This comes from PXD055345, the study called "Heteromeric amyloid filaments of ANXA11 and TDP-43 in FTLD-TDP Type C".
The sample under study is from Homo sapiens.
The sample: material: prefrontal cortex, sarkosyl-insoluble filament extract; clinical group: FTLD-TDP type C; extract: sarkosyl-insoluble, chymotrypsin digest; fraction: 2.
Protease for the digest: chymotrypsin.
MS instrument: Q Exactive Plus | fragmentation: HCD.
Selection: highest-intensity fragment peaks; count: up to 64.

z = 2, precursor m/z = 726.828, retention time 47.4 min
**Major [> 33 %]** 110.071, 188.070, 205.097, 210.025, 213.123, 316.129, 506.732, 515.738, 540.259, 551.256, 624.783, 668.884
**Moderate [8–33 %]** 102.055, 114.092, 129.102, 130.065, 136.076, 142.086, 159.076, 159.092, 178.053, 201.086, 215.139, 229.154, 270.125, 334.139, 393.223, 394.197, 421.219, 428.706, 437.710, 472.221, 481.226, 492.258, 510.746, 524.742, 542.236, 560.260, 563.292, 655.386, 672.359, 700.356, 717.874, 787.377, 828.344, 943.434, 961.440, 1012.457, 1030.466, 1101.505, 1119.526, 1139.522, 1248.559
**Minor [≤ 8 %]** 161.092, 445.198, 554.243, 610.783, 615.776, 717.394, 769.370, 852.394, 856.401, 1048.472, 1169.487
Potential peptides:
#1 [+42.0106]-VAAHAAHSSSSAEW | 99%
Molecular formula: C62H89N19O22
Calculated mass: 1451.6430 Da
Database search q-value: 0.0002
Order not fixed by the main ion series: none
Interpreted peaks: 102.055 (imm. E), 110.071 (imm. H), 114.092 (a1), 142.086 (b1), 159.076 (int. SA), 159.092 (imm. W), 201.086 (int. AE), 205.097 (y1), 213.123 (b2), 316.129 (y2-H2O), 334.139 (y2), 393.223 (a4), 394.197 (b8++), 421.219 (b4), 428.706 (b9-H2O++), 437.710 (b9++), 472.221 (b10-H2O++), 481.226 (b10++), 492.258 (b5), 515.738 (b11-H2O++), 524.742 (b11++), 551.256 (b12-H2O++), 560.260 (b12++), 563.292 (b6), 615.776 (b13-H2O++), 624.783 (b13++), 672.359 (a7), 700.356 (b7), 769.370 (b8-H2O), 787.377 (b8), 856.401 (b9-H2O), 943.434 (b10-H2O), 961.440 (b10), 1030.466 (b11-H2O), 1048.472 (b11), 1101.505 (b12-H2O), 1119.526 (b12), 1169.487 (y11), 1248.559 (b13)